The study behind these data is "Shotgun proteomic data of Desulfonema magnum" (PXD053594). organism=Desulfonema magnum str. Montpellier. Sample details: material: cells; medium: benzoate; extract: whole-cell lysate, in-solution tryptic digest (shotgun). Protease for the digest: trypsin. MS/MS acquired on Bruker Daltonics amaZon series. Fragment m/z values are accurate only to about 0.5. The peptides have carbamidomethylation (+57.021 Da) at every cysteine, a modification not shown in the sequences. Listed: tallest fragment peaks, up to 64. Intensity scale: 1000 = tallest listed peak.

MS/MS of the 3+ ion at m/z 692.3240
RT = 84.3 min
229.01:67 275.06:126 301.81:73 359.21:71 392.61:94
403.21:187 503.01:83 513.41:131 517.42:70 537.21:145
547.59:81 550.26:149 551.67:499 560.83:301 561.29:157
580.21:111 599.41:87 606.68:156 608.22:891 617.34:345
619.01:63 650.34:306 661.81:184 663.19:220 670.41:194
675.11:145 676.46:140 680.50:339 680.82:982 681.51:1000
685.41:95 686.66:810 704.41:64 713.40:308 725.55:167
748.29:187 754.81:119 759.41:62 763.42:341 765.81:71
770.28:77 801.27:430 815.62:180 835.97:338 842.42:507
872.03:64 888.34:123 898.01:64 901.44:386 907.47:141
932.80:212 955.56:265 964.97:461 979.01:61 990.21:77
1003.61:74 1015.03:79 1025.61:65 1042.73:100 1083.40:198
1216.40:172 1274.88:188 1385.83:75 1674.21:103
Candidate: GLEHQHVMTSLEYFQGAK
Estimated confidence: very high
PTMs: none
Molecular formula: C92H139N25O28S
Theoretical neutral mass: 2073.9942 Da
Mass error: -21.2 ppm
Cleavages seen: 9 of 17
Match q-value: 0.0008
From protein: NADH:flavin oxidoreductase family protein (dnm_035140, A0A975GN75)
Residues: 477-494
Observed mass: 2073.950 Da
Residues the ladder does not order: G1-E3, H4-T9, G16-A17
Peak assignments: 275.06: y3, 403.21: y4, 517.42: b9(2+), 537.21: a5, 550.26: y5, 560.83: b10(2+), 617.34: b11(2+), 685.41: b6-NH3, 686.66: prec-H2O(3+), 713.40: y6, 754.81: b13-H2O(2+) or b13-NH3(2+), 763.42: b13(2+), 842.42: y7, 888.34: y15(2+), 955.56: y8, 964.97: b17(2+), 1025.61: y9-NH3